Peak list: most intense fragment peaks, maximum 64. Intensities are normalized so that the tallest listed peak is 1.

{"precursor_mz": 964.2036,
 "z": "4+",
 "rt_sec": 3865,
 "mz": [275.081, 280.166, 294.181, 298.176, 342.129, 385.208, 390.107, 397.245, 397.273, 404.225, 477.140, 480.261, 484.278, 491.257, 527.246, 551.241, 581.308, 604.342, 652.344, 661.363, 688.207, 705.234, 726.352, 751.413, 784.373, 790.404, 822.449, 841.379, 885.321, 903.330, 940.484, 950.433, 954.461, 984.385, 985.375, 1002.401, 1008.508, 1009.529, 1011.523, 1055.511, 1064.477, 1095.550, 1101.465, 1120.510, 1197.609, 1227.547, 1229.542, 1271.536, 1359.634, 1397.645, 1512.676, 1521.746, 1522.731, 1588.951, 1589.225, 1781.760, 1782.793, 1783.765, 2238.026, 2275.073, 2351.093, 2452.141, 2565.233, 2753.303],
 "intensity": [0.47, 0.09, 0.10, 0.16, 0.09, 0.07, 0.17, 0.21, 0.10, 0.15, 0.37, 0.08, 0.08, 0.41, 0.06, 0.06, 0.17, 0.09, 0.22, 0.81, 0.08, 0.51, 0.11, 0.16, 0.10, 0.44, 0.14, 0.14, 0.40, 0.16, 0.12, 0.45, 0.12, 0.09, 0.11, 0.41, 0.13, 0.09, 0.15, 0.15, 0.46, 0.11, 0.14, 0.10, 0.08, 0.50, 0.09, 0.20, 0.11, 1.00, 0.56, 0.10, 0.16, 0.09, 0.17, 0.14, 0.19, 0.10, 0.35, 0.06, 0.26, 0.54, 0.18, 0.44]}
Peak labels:
404.23 y_4
491.26 y_5
604.34 y_6
661.36 y_7
790.40 y_8
950.43 y_9
1064.48 y_10
1227.55 y_11
1397.65 y_13
1512.68 y_14
1781.76 y_17
2238.03 y_21
2351.09 y_22
784.37 y_22^3
2452.14 y_23
2565.23 y_24
2753.30 y_26
275.08 b_2
390.11 b_3
477.14 b_4
705.23 b_6
903.33 b_8
1002.40 b_9
1101.47 b_10
688.21 b_6-17
885.32 b_8-18
984.39 b_9-18
985.38 b_9-17
1271.54 b_12-18
280.17 internal PTV-18
298.18 internal PTV
397.25 internal PTVV
484.28 internal PTVVS
Proposed sequence: NC[Carbamidomethyl]DSPMPTVVSTLTISNVRPGDDGIYNC[Carbamidomethyl]EGLSGATR
Conf.: 99%
Molecular formula: C158H257N47O59S3
Precursor error: +3.5 ppm
Explained intensity: 74%
Bonds covered: 22 of 35
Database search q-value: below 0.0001
Order not fixed by the main ion series: N1-C2, P5-M6, P7-T8, S11-T12, S16-R19, P20-D22, G24-I25, G33-R36

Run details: Sample origin: Schistosoma mansoni. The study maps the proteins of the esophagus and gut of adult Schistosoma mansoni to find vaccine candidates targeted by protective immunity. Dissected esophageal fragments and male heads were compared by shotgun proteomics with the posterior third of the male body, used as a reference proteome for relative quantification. Sample details: material: esophageal fragment; time: adult, 45 days after mouse infection. Proteins were proteolysed with trypsin.